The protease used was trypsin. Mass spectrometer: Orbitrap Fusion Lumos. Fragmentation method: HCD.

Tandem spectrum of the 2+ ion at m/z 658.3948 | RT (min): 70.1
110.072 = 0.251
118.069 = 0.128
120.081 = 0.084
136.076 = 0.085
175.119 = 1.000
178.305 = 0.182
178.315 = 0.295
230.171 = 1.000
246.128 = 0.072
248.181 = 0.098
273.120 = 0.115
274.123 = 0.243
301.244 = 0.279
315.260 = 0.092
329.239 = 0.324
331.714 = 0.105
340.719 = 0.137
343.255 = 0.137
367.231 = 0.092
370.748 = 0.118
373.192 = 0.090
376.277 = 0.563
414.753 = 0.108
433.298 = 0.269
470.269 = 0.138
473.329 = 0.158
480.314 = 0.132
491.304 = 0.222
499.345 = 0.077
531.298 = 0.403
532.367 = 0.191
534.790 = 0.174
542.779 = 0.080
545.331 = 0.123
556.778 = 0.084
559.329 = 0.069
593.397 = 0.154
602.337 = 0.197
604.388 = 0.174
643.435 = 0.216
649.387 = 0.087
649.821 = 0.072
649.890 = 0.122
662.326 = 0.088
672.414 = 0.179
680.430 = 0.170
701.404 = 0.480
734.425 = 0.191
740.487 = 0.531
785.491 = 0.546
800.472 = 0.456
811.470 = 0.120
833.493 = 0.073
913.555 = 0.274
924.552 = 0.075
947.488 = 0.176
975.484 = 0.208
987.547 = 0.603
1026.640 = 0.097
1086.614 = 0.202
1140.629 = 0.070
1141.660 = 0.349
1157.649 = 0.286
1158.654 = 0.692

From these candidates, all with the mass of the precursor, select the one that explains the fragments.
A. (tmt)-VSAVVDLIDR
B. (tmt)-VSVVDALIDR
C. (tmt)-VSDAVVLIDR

Best fit: C
The b and y ion matches total 7 for A, 7 for B and 11 for C.

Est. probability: 0.99
Fragment assignments: 175.119 [y1], 230.171 [tag ion], 987.547 [y9], 785.491 [y7], 701.404 [b5], 800.472 [b6], 531.298 [b3], 1141.660 [b9], 329.239 [b1], 301.244 [a1], 913.555 [b7], 602.337 [b4], 649.890 [p-H2O²⁺ iso1], 273.120 [y2-NH3], 1026.640 [b8], 649.387 [p-H2O²⁺]